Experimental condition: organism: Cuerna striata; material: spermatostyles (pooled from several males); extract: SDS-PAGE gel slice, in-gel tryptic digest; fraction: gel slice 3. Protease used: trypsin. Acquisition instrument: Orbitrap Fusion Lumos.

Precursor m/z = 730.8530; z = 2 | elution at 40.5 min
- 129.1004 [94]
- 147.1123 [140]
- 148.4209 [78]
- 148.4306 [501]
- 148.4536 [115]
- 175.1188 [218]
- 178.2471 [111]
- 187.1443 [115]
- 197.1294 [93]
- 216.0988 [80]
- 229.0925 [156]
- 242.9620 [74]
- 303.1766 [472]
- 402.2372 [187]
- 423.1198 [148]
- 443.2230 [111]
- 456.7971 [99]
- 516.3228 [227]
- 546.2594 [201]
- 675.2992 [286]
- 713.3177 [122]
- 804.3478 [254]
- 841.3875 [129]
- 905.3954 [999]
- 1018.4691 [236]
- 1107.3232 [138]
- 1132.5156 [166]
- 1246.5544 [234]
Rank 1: ITNNLTEEQDQR, very high
Share of listed intensity explained: 63%
Bond coverage: 9 of 11
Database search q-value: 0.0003
Specificity: one end was not made by the enzyme
Residues whose order the peaks leave open: I1-T2, Q9-D10
Fragment matches:
905.3954 y7
303.1766 y2
675.2992 y5
804.3478 y6
1018.4691 y8
1246.5544 y10
175.1188 y1
546.2594 y4
1132.5156 y9
229.0925 int NN
187.1443 a2
443.2230 b4
197.1294 b2-18
216.0988 int TN